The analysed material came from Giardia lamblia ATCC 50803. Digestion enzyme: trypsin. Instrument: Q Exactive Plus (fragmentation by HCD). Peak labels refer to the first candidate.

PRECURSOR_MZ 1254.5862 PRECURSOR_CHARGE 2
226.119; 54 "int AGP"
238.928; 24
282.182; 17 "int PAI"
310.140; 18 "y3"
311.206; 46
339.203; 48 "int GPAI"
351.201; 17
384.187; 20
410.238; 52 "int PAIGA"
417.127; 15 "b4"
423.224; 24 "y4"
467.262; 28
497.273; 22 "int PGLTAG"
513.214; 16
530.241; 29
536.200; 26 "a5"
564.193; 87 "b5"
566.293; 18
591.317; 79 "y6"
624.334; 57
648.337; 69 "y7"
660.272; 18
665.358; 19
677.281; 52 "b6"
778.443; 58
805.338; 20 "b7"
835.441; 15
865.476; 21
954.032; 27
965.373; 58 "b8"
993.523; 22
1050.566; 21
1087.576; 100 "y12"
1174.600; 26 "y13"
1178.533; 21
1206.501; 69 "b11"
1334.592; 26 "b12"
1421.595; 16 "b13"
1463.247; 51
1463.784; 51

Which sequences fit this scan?
DEDGFIQC(cam)AGIQSPGLTAGPAIGAY
Confidence: almost certain